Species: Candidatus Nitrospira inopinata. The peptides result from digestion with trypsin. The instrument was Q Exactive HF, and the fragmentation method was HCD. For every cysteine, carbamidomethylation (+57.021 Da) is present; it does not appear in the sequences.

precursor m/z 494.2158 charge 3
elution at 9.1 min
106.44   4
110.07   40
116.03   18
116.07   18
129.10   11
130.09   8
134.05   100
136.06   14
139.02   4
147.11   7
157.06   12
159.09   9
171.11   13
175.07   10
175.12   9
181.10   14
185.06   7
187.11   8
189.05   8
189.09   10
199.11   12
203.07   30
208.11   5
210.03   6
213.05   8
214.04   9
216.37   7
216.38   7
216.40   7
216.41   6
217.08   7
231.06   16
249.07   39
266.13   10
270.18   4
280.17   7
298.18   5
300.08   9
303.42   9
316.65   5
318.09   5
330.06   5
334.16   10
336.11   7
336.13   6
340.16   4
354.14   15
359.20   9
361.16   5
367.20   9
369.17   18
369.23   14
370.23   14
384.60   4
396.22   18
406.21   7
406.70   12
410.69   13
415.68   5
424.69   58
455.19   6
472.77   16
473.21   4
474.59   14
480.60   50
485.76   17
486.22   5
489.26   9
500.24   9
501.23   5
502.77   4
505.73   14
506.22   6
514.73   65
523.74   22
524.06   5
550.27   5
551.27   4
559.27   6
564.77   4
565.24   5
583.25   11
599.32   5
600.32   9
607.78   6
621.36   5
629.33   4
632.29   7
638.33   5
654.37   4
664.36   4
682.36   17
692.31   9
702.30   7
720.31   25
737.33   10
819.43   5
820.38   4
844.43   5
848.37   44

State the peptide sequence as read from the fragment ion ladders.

The precursor, m/z 494.2158 with charge state 3+, has neutral mass 1479.626 Da.

Series: y; read from: C-terminus; start: water plus a proton (19.018):
y1 134.05: +115.03 = D
y2 249.07: +115.02 = D
y3 336.11: +87.04 = S
Final y -> MH+: 1144.52 = residues not identified by this step

b ions, from the N-terminus, starting at a proton (1.007):
b2 217.08: +216.07 = a gap that fits D + T, or E + S (order open)
b3 354.14: +137.06 = H
b4 455.19: +101.05 = T
b5 583.25: +128.06 = Q
b6 720.31: +137.06 = H
b7 848.37: +128.06 = Q

Across the two ladders, b 848.37 to the complement of y 336.11: 297.16 = residues not identified by this step

Together the steps give <216.07>HTQHQ<297.16>SDD, with each open stretch written as its mass.

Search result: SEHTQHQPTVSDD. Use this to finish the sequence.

- SE: calculated 216.075, observed 216.07
- PTV: calculated 297.169, observed 297.16
Peptide mass: 1479.623 Da (calculated).

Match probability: 99%
Explained peaks: 110.07 (immonium H), 116.03 (y(1)-H2O), 134.05 (y(1)), 171.11 (internal PT-CO), 175.07 (internal SD-CO), 181.10 (internal PT-H2O), 185.06 (internal SD-H2O), 187.11 (internal VS), 189.09 (a(2)), 199.11 (internal PT), 203.07 (internal SD), 217.08 (b(2)), 231.06 (y(2)-H2O), 249.07 (y(2)), 266.13 (internal QH), 280.17 (internal PTV-H2O), 298.18 (internal PTV), 318.09 (y(3)-H2O), 336.11 (y(3)), 336.13 (b(3)-H2O), 354.14 (b(3)), 415.68 (b(7)-H2O 2+), 424.69 (b(7) 2+), 455.19 (b(4)), 473.21 (b(8) 2+), 500.24 (internal PTVSD), 514.73 (b(9)-H2O 2+), 523.74 (b(9) 2+), 565.24 (b(5)-H2O), 583.25 (b(5)), 607.78 (b(11)-H2O 2+), 692.31 (a(6)), 702.30 (b(6)-H2O), 720.31 (b(6)), 820.38 (a(7)), 848.37 (b(7))